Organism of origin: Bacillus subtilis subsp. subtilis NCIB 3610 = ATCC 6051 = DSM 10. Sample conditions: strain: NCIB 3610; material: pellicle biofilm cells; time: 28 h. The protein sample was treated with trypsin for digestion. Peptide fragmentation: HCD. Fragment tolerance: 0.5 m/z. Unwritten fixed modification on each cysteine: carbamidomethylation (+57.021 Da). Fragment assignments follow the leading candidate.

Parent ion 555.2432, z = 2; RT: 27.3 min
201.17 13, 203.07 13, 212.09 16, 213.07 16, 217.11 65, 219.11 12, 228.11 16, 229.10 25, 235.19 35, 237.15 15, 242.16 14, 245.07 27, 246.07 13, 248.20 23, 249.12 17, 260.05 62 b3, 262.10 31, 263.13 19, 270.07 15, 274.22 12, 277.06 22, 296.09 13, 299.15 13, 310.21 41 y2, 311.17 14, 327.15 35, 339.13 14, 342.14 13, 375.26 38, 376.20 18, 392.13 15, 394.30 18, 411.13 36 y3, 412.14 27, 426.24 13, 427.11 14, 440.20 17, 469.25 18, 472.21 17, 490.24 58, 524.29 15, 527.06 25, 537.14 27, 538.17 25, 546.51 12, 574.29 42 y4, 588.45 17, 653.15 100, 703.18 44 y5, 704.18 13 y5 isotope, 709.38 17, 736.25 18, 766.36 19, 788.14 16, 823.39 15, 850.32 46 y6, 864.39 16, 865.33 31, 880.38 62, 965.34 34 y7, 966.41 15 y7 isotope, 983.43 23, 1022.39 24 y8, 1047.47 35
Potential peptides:
1. SGDFEYTYK: very high, 99%
Formula: C51H68N10O18; Calculated mass: 1108.4713 Da; Precursor error: +0.5 ppm; Share of listed intensity explained: 22%; Bond coverage: 7 of 8; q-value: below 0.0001; Species: Bacillus subtilis; Order not fixed by the main ion series: Y8-K9